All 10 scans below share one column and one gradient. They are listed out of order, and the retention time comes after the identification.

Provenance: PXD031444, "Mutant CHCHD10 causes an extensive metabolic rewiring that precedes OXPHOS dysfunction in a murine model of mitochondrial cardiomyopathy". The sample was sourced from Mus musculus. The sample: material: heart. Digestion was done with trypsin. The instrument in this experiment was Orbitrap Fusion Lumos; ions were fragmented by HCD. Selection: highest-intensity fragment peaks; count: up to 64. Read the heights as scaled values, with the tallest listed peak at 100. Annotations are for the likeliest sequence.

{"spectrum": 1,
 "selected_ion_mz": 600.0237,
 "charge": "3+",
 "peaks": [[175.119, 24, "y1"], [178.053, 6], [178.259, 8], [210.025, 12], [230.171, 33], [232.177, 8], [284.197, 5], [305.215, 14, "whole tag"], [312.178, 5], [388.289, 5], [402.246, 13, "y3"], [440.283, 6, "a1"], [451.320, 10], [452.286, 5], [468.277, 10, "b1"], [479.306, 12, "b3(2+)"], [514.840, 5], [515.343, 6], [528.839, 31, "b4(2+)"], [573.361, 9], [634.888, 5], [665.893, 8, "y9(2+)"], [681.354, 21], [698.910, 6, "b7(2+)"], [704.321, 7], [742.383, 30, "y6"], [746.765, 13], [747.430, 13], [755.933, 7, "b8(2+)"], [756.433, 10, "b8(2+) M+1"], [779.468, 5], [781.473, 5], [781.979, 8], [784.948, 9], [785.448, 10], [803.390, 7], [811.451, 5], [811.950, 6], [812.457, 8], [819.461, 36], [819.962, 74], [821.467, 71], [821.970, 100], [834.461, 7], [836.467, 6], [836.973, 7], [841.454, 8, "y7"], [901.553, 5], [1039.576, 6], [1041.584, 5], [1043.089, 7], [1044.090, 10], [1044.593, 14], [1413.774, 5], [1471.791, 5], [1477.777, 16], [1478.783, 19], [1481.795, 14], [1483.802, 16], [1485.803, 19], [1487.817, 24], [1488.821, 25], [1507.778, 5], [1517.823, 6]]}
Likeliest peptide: [TMTpro]-YGK[TMTpro]VPNENIR - 0.99
Eluted at 32.2 min

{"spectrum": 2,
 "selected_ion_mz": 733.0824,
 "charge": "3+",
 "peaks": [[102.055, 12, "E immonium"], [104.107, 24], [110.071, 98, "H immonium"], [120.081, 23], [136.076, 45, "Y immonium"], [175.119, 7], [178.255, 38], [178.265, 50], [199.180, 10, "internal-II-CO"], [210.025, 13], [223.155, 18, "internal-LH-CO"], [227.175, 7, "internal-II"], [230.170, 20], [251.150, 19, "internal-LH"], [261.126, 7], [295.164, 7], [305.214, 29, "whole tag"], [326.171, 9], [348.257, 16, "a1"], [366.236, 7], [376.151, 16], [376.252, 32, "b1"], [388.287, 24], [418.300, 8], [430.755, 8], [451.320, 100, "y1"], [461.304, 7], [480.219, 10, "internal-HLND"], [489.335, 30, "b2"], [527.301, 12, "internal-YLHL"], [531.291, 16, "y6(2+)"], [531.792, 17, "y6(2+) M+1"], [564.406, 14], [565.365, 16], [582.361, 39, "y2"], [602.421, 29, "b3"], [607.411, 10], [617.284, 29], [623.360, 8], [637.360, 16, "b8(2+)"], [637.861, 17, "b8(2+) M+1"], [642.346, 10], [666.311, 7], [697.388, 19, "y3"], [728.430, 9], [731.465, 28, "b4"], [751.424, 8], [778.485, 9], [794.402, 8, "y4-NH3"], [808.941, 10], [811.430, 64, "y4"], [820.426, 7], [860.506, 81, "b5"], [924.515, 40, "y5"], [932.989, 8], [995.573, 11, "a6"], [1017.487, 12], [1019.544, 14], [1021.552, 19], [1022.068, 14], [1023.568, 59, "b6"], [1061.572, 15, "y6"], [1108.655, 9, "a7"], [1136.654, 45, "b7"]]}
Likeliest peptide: [TMTpro]-AIIEEYLHLNDMK[TMTpro] - 0.99
Eluted at 91.8 min

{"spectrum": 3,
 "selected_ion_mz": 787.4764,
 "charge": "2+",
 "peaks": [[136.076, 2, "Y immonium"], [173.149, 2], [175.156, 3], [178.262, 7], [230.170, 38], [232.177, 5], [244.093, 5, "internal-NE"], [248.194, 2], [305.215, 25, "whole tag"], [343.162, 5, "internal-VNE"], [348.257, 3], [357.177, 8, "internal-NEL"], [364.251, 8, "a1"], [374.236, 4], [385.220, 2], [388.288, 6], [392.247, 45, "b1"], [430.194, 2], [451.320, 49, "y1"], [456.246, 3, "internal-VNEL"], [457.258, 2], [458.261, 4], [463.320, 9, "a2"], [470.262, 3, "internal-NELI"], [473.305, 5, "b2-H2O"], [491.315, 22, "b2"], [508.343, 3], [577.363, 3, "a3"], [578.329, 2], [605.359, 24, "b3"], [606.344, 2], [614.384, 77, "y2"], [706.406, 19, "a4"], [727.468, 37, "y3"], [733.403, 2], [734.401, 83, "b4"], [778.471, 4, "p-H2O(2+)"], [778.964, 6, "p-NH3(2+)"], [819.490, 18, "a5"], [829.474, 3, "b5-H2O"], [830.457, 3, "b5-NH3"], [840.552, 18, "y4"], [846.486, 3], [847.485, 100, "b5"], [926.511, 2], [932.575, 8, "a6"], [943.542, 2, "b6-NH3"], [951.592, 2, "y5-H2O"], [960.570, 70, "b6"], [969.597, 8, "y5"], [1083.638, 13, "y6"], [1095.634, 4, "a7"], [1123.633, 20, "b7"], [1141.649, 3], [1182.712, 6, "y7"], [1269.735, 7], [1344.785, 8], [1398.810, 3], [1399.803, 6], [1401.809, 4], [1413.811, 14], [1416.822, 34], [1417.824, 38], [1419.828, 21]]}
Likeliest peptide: [TMTpro]-SVNELIYK[TMTpro] - 0.99
Eluted at 59.5 min

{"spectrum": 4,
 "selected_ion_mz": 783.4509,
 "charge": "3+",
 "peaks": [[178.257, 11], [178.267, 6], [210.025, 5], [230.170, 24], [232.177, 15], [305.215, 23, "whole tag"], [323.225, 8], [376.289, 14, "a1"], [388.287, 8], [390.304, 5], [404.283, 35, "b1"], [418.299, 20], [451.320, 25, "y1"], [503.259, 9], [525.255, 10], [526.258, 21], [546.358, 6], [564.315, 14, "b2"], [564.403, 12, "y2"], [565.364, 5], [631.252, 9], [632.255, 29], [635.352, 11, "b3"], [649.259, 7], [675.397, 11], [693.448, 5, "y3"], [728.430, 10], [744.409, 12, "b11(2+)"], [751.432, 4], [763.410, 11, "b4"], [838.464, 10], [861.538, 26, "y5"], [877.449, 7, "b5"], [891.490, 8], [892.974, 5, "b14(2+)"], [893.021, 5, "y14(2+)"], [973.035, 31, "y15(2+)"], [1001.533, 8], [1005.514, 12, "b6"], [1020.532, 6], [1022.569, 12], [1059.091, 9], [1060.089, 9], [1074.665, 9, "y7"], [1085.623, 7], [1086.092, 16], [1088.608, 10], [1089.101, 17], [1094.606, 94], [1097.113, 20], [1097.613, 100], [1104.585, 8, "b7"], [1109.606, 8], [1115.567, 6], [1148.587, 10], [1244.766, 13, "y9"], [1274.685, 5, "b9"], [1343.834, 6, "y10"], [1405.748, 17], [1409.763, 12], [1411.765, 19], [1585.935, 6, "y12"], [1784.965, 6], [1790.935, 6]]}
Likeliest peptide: [TMTpro]-VC[Carbamidomethyl]AQNQVGIGRPAELK[TMTpro] - 0.99
Eluted at 46.3 min

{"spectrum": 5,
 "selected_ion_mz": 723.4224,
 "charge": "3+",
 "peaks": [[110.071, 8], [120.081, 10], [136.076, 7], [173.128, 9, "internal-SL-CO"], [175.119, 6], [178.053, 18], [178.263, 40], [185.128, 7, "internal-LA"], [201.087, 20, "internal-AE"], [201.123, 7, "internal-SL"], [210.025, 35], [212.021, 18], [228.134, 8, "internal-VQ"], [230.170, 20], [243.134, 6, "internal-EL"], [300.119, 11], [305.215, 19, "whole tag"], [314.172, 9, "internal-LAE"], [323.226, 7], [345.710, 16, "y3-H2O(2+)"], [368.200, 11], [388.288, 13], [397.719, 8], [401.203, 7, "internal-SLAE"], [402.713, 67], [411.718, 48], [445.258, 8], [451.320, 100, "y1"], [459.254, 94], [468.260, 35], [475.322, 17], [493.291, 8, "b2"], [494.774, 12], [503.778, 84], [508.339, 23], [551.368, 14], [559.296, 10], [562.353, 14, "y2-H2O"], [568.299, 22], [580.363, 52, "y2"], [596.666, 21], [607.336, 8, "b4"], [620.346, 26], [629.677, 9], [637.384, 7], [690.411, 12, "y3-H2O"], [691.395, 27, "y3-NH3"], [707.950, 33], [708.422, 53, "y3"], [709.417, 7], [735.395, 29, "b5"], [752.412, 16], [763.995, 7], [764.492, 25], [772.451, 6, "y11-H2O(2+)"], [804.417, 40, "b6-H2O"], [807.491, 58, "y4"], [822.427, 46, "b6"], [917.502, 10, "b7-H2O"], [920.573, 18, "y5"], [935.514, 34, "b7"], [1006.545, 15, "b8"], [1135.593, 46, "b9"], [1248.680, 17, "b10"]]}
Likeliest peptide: [TMTpro]-TSGGQSLAELIVQEK[TMTpro] - 0.99
Eluted at 80.9 min

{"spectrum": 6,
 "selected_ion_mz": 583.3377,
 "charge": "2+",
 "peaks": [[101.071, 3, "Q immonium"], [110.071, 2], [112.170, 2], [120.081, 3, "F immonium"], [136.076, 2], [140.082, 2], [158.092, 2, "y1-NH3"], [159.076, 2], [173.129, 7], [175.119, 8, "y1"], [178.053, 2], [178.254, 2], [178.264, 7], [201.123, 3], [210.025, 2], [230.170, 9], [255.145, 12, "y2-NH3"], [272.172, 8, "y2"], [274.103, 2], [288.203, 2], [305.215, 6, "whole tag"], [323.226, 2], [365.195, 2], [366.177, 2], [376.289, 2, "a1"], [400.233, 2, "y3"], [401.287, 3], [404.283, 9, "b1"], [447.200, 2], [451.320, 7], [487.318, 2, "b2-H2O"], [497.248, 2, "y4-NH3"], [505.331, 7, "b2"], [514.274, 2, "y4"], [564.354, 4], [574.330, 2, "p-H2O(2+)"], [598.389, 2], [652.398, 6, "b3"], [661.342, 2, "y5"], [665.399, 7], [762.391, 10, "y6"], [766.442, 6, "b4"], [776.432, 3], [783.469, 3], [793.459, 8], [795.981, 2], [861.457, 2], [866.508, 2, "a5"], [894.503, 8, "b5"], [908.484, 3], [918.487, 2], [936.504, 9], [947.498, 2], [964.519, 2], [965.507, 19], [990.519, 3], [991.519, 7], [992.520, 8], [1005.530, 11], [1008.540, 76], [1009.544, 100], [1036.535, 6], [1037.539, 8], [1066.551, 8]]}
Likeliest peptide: [TMTpro]-VTFNQPR - 0.99
Eluted at 31.1 min

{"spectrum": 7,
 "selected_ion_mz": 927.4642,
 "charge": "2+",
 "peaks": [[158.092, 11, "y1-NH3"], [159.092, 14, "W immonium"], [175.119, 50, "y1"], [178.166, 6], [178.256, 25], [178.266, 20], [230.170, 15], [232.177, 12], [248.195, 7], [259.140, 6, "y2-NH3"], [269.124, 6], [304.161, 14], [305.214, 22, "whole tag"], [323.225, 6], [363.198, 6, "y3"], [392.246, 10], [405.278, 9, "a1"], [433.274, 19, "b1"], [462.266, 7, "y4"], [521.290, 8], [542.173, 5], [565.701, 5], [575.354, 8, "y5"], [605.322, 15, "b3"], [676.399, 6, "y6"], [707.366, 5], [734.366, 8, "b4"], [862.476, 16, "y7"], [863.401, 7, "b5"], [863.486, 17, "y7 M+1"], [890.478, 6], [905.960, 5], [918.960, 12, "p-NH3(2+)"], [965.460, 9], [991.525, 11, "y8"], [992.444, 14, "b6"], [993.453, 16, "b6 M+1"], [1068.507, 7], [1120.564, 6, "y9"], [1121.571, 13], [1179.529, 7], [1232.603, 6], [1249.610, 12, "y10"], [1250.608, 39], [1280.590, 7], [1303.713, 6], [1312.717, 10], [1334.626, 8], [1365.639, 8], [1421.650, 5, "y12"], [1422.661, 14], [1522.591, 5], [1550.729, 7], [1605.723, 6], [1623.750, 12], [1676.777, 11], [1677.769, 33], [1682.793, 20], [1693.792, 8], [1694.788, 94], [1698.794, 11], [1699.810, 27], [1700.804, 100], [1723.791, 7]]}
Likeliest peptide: [TMTpro]-QGDEEEWTIVSTR - 0.99
Eluted at 53.3 min

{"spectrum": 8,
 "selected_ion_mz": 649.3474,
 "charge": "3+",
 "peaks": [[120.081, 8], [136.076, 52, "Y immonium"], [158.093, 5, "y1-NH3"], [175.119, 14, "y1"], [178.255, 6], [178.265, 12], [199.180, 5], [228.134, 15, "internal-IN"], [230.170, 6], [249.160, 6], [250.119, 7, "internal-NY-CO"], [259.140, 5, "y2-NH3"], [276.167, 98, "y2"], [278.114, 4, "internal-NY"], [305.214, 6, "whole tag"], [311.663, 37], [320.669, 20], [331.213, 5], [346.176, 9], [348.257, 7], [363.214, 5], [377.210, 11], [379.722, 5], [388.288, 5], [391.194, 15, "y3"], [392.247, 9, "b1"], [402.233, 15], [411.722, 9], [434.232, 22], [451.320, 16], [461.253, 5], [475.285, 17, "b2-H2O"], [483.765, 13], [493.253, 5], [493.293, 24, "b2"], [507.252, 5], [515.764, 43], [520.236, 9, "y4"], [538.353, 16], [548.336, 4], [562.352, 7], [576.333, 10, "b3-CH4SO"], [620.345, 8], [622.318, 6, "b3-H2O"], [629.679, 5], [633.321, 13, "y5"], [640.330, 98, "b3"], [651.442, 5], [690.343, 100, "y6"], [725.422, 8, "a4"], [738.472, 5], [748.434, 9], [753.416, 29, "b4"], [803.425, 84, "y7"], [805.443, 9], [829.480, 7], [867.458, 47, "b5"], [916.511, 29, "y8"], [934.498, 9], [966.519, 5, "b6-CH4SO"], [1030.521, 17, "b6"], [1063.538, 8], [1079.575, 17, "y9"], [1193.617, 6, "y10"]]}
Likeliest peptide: [TMTpro]-STM[Oxidation]INYLLGLEDTR - 0.99
Probable co-eluting peptide: [TMTpro]-SIGWGEEFSLSK[TMTpro] (3+, m/z 650.03): y1 451.320, y2 538.353, b3 562.352, y3 651.442, y4 738.472, b4 748.434, b6 934.498, b7 1063.538
Eluted at 80.7 min

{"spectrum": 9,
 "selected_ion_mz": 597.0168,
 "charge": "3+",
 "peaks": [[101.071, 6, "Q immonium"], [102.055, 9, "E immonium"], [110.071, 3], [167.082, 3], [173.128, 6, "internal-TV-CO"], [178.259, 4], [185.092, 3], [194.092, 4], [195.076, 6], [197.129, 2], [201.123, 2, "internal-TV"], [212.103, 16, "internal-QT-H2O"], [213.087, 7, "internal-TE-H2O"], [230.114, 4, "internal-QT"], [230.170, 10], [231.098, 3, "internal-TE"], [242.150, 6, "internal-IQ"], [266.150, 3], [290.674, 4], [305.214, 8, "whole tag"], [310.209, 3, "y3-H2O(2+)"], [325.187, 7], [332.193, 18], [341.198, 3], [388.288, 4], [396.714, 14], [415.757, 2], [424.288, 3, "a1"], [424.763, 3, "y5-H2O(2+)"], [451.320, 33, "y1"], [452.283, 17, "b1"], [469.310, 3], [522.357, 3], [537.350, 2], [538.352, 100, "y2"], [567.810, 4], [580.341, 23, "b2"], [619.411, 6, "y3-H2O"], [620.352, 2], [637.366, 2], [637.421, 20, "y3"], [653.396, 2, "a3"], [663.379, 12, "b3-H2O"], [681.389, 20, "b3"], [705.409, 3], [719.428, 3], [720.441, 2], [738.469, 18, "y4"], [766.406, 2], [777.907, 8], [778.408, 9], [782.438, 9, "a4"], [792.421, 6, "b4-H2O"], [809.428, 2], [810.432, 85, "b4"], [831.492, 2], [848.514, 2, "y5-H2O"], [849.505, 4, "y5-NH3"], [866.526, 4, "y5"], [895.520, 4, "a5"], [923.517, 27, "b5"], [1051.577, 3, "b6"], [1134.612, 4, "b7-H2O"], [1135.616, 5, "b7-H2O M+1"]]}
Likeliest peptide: [TMTpro]-FQTEIQTVSK[TMTpro] - 0.99
Eluted at 56.8 min

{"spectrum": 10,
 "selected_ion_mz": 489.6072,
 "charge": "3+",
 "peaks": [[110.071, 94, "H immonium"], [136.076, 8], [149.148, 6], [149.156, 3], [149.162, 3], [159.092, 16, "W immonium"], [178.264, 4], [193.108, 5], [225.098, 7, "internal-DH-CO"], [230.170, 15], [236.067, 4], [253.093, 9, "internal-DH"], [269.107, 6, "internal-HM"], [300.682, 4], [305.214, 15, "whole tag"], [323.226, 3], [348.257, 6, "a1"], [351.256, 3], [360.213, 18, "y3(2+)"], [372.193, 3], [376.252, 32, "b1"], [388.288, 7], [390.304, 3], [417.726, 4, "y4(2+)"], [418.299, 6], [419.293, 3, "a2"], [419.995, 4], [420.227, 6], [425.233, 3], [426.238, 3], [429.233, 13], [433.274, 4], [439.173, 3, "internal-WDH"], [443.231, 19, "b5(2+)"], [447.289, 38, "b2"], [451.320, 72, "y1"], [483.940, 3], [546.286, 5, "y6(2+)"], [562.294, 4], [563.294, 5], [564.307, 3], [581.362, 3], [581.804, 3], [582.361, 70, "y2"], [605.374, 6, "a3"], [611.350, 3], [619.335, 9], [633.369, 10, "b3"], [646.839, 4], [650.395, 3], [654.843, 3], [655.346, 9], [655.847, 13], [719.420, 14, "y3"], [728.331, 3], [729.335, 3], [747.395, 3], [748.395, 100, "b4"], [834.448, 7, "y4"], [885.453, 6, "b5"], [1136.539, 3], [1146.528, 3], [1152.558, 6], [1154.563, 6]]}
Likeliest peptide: [TMTpro]-AAWDHMK[TMTpro] - 0.99
Eluted at 38.9 min